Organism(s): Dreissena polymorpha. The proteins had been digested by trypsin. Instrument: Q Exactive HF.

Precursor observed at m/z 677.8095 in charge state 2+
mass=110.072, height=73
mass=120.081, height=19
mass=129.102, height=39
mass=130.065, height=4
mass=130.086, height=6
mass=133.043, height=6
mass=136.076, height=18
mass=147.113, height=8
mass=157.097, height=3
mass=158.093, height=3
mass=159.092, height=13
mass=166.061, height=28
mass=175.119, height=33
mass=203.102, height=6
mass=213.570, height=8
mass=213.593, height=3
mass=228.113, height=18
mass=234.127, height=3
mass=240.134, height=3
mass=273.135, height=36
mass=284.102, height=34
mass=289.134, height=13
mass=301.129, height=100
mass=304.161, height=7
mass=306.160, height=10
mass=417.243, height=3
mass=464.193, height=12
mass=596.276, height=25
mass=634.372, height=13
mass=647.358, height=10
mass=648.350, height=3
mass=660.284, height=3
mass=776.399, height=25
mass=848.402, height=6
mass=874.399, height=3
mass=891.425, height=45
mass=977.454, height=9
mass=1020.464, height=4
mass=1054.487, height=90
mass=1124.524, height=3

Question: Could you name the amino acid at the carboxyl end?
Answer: Residue: arginine (R).

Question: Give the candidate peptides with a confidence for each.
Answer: YHYDEMVLER
P(correct): 99%

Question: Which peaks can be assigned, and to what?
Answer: {"110.072": "imm. H", "136.076": "imm. Y", "158.093": "y1-NH3", "175.119": "y1", "273.135": "a2", "301.129": "b2", "304.161": "y2", "417.243": "y3", "464.193": "b3", "596.276": "y9++", "647.358": "y5", "776.399": "y6", "874.399": "y7-NH3", "891.425": "y7", "1054.487": "y8"}

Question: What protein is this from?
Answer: C1q domain-containing protein (DPMN_138144, A0A9D4JFC2), residues 30 to 39 (not unique: other genes encoding it, 1).

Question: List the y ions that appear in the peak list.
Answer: y1, y2, y3, y5, y6, y7, y8 and y9.